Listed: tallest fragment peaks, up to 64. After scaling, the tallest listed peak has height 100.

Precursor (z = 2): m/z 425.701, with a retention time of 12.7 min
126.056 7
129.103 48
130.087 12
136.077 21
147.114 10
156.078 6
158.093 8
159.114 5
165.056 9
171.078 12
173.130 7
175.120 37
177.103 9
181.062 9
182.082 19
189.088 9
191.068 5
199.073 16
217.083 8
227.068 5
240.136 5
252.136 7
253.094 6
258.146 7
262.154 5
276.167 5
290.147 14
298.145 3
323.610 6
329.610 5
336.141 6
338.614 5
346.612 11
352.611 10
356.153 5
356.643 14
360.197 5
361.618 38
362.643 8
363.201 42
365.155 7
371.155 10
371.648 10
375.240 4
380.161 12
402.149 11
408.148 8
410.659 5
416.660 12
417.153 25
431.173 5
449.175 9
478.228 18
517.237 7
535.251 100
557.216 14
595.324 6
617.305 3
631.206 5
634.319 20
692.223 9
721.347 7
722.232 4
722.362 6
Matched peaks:
175.120 → y1 +R
276.167 → y2 +T
363.201 → y3 +S
478.228 → y4 +N(deam)
535.251 → y5 +G
634.319 → y6 +V
721.347 → y7 +S
217.083 → b2 +ES
158.093 → y1-NH3
517.237 → y5-H2O
199.073 → b2-H2O
298.145 → b3-H2O
189.088 → a2
Proposed peptide: ESVGN(deam)STR - high
Modifications: deamidation on N5 | Calculated monoisotopic mass: 849.3828 Da | Bonds covered: 7 of 7 | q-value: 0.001 | Protein match: Serine/threonine-protein phosphatase 2A activator (PTPA, Q15257) | Taxon: Homo sapiens

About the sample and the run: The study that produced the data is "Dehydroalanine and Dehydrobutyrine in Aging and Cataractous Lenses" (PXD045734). The origin of the sample is Homo sapiens. The sample: material: lens fiber cells; extract: urea-insoluble fraction. Proteolysis was carried out with trypsin. Spectra were recorded on Q Exactive using HCD fragmentation.